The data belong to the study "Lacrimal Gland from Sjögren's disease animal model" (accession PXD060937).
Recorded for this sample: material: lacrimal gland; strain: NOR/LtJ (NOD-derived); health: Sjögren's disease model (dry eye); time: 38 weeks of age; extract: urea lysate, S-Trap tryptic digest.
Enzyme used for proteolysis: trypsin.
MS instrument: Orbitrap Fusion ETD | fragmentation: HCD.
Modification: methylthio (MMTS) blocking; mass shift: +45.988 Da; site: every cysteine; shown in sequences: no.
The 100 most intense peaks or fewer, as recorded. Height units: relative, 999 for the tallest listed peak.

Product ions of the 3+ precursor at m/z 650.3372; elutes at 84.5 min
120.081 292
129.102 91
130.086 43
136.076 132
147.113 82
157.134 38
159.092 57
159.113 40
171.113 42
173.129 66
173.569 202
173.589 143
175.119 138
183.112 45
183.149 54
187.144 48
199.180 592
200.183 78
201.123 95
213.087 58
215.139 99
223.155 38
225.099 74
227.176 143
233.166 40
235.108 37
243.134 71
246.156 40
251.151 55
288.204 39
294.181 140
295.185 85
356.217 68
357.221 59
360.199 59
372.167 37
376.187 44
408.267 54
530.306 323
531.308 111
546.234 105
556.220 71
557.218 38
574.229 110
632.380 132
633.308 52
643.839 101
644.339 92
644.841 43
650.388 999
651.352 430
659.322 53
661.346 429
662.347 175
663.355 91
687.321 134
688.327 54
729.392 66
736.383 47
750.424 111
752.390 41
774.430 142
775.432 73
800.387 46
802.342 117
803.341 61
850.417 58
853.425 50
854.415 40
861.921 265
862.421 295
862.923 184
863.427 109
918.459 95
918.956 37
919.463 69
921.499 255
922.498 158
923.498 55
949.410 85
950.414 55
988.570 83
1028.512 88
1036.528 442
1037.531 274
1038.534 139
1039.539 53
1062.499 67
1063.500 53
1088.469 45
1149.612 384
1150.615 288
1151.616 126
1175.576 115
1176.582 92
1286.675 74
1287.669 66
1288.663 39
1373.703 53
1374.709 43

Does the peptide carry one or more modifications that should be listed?
None to report.

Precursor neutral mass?
Mass (neutral) 1947.990 Da, computed as (m/z − 1.00728) × 3.

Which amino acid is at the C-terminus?
Arginine (R).

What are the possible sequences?
1. IISDFSHLDFIMGLNAR (99%)

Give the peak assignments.
175.119 y1+ | 246.156 y2+ | 360.199 y3+ | 530.306 y5+ | 661.346 y6+ | 774.430 y7+ | 921.499 y8+ | 1036.528 y9+ | 1149.612 y10+ | 1286.675 y11+ | 643.839 y11++ | 1373.703 y12+ | 861.921 y15++ | 918.459 y16++ | 227.176 b2+ | 800.387 b7+ | 1028.512 b9+ | 1175.576 b10+ | 199.180 a2+ | 171.113 internal-GL | 173.129 internal-IS-CO | 183.112 internal-IS-H2O | 201.123 internal-IS | 223.155 internal-HL-CO | 225.099 internal-SH | 235.108 internal-FS | 251.151 internal-HL | 372.167 internal-FSH | 376.187 internal-LDF | 120.081 imm(F) | 200.183 a2+ M+1 | 531.308 y5+ M+1 | 644.339 y11++ M+1 | 644.841 y11++ M+2 | 662.347 y6+ M+1 | 663.355 y6+ M+2 | 775.432 y7+ M+1 | 862.421 y15++ M+1 | 862.923 y15++ M+2 | 863.427 y15++ M+3 | 918.956 y16++ M+1 | 919.463 y16++ M+2 | 922.498 y8+ M+1 | 923.498 y8+ M+2 | 1037.531 y9+ M+1 | 1038.534 y9+ M+2 | 1039.539 y9+ M+3 | 1150.615 y10+ M+1 | 1151.616 y10+ M+2 | 1176.582 b10+ M+1 | 1287.669 y11+ M+1 | 1288.663 y11+ M+2 | 1374.709 y12+ M+1